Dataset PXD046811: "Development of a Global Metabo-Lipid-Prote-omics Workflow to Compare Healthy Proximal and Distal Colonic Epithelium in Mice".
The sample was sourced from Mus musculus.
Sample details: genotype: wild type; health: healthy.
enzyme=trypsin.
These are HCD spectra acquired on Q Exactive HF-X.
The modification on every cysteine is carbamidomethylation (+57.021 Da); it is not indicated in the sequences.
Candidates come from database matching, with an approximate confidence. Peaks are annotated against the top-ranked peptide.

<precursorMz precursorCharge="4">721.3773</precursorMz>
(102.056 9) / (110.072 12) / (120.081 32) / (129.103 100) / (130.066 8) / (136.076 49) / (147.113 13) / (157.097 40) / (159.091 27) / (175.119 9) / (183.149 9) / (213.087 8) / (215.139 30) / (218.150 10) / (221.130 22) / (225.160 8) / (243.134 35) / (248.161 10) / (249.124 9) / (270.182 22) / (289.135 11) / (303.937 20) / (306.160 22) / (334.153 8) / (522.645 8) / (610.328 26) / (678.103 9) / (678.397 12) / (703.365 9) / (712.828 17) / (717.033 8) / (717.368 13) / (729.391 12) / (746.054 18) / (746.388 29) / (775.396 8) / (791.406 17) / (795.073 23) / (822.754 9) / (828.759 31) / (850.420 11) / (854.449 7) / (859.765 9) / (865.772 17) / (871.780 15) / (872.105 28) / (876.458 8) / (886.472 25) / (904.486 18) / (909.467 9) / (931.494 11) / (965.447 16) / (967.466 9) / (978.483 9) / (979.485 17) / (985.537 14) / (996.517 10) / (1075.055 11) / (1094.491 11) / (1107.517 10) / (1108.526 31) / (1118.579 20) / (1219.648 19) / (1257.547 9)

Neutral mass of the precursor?
The neutral mass is 2881.480 Da, from (m/z − 1.00728) × 4.

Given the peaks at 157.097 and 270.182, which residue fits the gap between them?
A difference of 113.085 is observed; it matches leucine or isoleucine (L/I), residue mass 113.084.

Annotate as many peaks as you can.
129.103 = a2, 136.076 = immonium Y, 157.097 = b2, 243.134 = int(LE), 120.081 = immonium F, 828.759 = y21+++, 215.139 = int(LE-CO), 746.388 = y19+++ iso1, 159.091 = immonium W, 610.328 = y10++, 886.472 = y7, 795.073 = y20+++, 270.182 = b3, 221.130 = int(TF-CO), 1118.579 = y19++, 1219.648 = y10, 746.054 = y19+++, 791.406 = b8, 871.780 = y22+++, 985.537 = y8, 147.113 = y1, 717.368 = y18+++ iso1, 110.072 = immonium H, 1075.055 = y18++, 931.494 = y15++, 248.161 = y2, 909.467 = y23+++, 703.365 = y11++, 102.056 = immonium E, 249.124 = int(TF), 717.033 = y18+++

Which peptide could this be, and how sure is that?
GVLETFSGTETNKIWPHVYSFLQTK [very strong]

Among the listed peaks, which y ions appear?
y1, y2, y7, y8, y10, y11, y15, y18, y19, y20, y21, y22 and y23.

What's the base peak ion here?
m/z: 129.103 | Ion: a2 | Description: the first 2 residues (GV), charge 1+, minus CO